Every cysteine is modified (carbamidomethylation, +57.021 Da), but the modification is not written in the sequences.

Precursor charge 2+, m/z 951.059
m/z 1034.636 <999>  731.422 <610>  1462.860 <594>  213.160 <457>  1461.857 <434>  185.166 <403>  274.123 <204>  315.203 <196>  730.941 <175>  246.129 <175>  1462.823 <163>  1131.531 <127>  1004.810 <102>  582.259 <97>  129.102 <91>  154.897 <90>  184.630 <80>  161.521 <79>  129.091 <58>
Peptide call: LVLDPSLEPKPKPATPAK, 60%; something else, 40%
Precursor neutral mass: 1900.103 Da
Peak identities:
315.203 y3
1034.636 y10
730.941 y14 2+
213.160 b2
129.102 y1-H2O
185.166 a2

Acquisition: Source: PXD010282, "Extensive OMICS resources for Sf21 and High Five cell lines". Species in the dataset: Spodoptera frugiperda and Trichoplusia ni. Sample conditions: strain: High Five; material: cells; extract: tryptic peptides, high pH reversed-phase prefractionated; method: MaxQuant Andromeda peak list, HCD FTMS. The proteins underwent trypsin digestion. Peaks come from MaxQuant's processed lists, in which most multiply charged fragments are given as 1+.